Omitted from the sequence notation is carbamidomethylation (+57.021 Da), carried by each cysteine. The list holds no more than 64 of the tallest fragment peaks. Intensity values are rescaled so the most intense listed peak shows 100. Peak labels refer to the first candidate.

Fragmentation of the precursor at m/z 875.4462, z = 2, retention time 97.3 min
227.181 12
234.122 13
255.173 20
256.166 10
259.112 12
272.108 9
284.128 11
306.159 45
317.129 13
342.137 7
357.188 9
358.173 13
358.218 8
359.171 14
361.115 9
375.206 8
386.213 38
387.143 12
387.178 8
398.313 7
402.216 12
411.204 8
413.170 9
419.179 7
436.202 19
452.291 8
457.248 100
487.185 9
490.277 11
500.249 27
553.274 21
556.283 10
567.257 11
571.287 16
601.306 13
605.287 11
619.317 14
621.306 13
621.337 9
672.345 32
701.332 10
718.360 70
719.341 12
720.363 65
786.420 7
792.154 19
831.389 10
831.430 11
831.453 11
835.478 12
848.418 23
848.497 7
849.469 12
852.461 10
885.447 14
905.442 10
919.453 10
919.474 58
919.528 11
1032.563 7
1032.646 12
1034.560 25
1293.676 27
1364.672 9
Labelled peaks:
457.248	b4
718.360	b6
720.363	y6
919.474	y8
306.159	y2
386.213	b3
1293.676	y11
848.418	y7
553.274	b5-H2O
255.173	b2
571.287	b5
885.447	b8-NH3
619.317	y5
317.129	MAN internal
601.306	y5-H2O
402.216	y3-NH3
831.453	b7
490.277	y4
701.332	b6-NH3
831.389	y7-NH3
358.218	a3
1032.563	y9
ID: (fo)-ILMANFLAQTEALMR (90%)
Modifications: formylation on the N-terminus
Elemental formula: C77H128N20O22S2
Theoretical neutral mass: 1748.8953 Da
Share of listed intensity explained: 55%
Backbone bonds with an ion: 11 of 14
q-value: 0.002
Observed mass: 1748.878 Da

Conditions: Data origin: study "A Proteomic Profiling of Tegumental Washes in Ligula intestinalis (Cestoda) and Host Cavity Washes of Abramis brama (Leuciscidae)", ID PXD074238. Sample details: extract: PBS wash with protease inhibitors. The protease used was trypsin. Acquired on timsTOF Pro.